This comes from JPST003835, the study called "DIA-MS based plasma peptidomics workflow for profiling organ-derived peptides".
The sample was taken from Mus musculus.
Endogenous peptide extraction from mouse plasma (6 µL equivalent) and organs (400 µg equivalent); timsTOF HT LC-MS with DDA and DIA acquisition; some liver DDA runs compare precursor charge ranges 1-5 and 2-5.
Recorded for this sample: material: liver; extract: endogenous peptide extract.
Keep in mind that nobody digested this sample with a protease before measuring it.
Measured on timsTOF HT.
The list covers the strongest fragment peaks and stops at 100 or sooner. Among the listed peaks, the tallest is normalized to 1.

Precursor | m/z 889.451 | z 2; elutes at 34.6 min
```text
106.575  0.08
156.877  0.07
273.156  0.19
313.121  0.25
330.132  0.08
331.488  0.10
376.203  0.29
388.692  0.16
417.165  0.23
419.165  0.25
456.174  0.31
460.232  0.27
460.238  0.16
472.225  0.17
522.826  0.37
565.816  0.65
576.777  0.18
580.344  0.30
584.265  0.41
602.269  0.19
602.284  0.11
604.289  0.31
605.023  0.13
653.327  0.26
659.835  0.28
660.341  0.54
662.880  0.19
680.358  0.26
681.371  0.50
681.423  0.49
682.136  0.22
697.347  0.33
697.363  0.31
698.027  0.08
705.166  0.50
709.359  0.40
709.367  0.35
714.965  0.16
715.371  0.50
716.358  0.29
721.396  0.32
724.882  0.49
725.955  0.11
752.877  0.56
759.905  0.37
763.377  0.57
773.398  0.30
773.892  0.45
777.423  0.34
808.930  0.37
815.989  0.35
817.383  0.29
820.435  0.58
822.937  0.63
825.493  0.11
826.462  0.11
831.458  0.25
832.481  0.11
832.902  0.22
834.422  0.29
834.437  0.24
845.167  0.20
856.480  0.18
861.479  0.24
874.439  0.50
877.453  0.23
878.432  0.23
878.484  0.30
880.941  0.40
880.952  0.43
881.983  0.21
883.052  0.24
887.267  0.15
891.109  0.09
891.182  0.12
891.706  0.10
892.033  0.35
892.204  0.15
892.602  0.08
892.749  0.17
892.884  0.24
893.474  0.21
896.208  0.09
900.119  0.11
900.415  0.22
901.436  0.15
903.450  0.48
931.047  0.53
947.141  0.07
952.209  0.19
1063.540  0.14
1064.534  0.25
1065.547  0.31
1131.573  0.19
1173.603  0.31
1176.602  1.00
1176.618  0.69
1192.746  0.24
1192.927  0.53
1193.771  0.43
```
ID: [Acetyl]-ASESGKLWGGRFVGAVD
Estimated probability: 0.99
Elemental formula: C79H120N22O25; Intensity explained: 25%; Backbone bonds with an ion: 10 of 16; Order not shown by the fragments: A1-E3, G5-K6, G10-F12, G14-A15
Peaks accounted for: 460.238 -> y5, 820.435 -> y8 +GRF, 877.453 -> y9 +G, 1063.540 -> y10 +W, 1176.618 -> y11 +L, 681.371 -> y13++ +GK, 724.882 -> y14++ +S, 330.132 -> b3 +[Acetyl]-ASE, 417.165 -> b4 +S, 602.284 -> b6 +GK, 715.371 -> b7 +L, 901.436 -> b8 +W, 659.835 -> b12++, 709.367 -> b13++ +V, 773.398 -> b15++ +GA, 822.937 -> b16++ +V, 456.174 -> b5-H2O, 584.265 -> b6-H2O, 697.347 -> b7-H2O, 880.941 -> precursor-NH3++, 273.156 -> internal SGK